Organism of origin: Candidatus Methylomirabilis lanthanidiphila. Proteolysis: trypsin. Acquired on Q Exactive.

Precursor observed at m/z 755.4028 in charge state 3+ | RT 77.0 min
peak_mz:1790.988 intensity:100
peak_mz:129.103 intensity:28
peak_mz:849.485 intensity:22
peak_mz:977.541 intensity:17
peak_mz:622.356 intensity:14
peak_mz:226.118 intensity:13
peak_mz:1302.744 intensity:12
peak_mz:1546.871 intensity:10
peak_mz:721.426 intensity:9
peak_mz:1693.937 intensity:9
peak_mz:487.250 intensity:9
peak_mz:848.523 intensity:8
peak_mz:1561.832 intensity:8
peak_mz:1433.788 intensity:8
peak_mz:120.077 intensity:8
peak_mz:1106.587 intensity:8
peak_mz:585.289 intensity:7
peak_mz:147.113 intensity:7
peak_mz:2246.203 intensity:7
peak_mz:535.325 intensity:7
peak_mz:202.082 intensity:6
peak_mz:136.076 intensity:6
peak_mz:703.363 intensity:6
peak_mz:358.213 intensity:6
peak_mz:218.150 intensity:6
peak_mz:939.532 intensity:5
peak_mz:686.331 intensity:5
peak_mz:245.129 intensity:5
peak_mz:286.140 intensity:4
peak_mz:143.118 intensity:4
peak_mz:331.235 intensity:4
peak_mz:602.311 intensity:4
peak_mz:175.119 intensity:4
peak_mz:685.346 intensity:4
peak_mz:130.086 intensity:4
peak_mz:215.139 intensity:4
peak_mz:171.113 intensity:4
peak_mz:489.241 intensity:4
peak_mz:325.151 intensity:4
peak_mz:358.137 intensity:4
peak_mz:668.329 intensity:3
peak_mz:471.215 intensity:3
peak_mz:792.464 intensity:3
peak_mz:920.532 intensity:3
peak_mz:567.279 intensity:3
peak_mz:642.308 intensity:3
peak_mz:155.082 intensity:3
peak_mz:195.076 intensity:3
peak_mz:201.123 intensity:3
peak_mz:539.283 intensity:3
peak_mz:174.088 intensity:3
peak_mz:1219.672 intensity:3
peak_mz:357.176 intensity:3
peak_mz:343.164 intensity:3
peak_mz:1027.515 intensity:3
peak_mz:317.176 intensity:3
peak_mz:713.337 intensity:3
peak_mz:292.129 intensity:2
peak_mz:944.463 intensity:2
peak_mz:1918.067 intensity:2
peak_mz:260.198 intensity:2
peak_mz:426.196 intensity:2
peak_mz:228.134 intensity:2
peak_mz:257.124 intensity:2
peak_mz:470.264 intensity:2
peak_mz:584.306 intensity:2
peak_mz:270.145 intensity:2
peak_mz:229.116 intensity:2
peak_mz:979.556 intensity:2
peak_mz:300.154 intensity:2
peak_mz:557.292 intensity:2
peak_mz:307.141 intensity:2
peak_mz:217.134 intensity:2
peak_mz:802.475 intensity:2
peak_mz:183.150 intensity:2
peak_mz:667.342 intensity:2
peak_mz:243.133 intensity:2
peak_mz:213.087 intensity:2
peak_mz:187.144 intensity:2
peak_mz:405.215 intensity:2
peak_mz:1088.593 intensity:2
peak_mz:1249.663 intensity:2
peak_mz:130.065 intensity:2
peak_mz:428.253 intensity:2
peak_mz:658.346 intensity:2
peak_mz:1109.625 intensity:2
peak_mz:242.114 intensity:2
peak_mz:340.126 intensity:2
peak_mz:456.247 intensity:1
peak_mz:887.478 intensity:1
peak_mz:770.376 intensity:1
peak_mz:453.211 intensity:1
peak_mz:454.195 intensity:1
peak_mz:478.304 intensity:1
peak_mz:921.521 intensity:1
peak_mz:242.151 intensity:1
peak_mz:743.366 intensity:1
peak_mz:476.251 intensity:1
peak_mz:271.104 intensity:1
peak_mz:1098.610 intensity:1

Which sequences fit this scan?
{"NSSSLLTPGSTLEGAGAVSGFLAK": "confident, 99%"}

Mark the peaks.
y1-H2O 129.103
y1-NH3 130.086
y1 147.113
a2 174.088
y2-NH3 201.123
b2 202.082
y2 218.150
internal-GAV 228.134
internal-PGS 242.114
internal-GAGA 257.124
b3-H2O 271.104
internal-SGF 292.129
internal-LEG 300.154
y3 331.235
internal-TPGS 343.164
b4-H2O 358.137
internal-SGFL 405.215
internal-PGSTL 456.247
y4 478.304
y5 535.325
b6-H2O 584.306
b6-NH3 585.289
b6 602.311
y6 622.356
b7-H2O 685.346
b7-NH3 686.331
b7 703.363
y7 721.426
y8 792.464
y9 849.485
b10 944.463
y11 977.541
b11-H2O 1027.515
y12 1106.587
y13 1219.672
y17 1561.832